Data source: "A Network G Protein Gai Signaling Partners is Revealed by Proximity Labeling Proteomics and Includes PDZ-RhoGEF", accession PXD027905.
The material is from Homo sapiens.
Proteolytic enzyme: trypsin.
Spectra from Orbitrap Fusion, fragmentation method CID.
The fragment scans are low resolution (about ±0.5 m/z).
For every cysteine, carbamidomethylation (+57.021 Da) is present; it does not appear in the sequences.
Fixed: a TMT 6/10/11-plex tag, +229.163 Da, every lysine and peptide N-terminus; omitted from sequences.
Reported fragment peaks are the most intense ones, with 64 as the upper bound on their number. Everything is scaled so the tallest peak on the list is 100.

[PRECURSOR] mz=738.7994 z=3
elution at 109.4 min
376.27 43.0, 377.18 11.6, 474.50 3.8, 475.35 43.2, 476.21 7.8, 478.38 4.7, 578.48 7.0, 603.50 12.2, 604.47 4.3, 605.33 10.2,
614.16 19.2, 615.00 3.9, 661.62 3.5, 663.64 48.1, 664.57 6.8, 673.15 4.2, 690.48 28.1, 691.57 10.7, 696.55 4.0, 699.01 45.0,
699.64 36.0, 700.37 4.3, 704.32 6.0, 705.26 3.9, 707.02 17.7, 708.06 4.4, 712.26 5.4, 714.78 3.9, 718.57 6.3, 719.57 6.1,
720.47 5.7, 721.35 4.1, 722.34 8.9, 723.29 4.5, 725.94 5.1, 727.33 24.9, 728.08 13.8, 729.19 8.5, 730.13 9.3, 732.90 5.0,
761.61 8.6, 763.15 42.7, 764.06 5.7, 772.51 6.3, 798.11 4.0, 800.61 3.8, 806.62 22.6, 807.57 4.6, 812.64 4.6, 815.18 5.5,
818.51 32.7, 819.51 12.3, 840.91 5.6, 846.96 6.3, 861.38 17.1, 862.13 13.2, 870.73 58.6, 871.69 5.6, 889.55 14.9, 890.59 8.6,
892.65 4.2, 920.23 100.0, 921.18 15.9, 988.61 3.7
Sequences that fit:
  KPTVALSAVAGASQVK, probability 99%
Theoretical neutral mass: 2213.3716 Da | Mass error: +2.2 ppm | Matched intensity: 67% | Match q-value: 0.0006 | Source protein: GATOR2 complex protein WDR59 (WDR59, Q6PJI9) | Taxon: Homo sapiens
Peak labels: 376.27 is y1, 377.18 is y1 isotope, 475.35 is y2, 476.21 is y2 isotope, 478.38 is b5^2, 603.50 is y3, 604.47 is y3 isotope, 614.16 is b8^2, 663.64 is b9^2, 690.48 is y4, 691.57 is y4 isotope, 699.01 is b10^2, 727.33 is b11^2, 761.61 is y5, 763.15 is b12^2, 806.62 is b13^2, 818.51 is y6, 819.51 is y6 isotope, 870.73 is b14^2, 889.55 is y7, 890.59 is y7 isotope, 920.23 is b15^2, 988.61 is y8